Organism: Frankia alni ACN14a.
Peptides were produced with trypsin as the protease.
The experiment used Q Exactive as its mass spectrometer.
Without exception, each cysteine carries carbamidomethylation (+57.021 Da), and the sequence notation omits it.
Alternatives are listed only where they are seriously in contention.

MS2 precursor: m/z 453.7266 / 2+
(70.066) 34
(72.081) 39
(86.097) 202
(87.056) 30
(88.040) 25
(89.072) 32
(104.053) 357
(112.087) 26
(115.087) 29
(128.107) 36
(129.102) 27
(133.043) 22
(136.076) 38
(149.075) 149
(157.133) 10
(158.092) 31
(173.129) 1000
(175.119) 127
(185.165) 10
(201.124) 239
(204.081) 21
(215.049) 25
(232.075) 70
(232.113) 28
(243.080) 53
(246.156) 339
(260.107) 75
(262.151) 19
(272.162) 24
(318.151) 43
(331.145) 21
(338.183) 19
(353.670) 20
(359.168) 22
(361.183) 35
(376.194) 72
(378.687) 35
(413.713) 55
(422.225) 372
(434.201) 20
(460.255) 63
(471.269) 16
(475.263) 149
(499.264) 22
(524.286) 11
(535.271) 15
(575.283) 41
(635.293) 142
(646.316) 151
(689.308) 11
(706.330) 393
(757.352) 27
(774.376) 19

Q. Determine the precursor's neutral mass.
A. Result 905.439 Da; calc: (m/z − 1.00728) × 2.

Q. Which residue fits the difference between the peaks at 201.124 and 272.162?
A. Observed difference: 71.038. Matching residue: alanine (A). Residue mass: 71.037.

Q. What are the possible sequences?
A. SIACVNSR - confident, 99%

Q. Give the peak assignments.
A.
- 72.08: imm V
- 86.10: imm L/I
- 87.06: imm N
- 112.09: imm R-NH3
- 133.04: imm C(cam)
- 158.09: y1-NH3
- 173.13: a2
- 175.12: y1
- 201.12: b2
- 204.08: internal AC-CO
- 232.08: internal AC
- 262.15: y2
- 272.16: b3
- 318.15: y5^2+
- 353.67: y6^2+
- 359.17: y3-NH3
- 376.19: y3
- 475.26: y4
- 635.29: y5
- 689.31: y6-NH3
- 706.33: y6
Probable co-eluting peptide: MQADVDAR [z=2] - y2 246.16, b2 260.11, b3 331.15, y3 361.18, y4 460.26, y5 575.28, y6 646.32, y7 774.38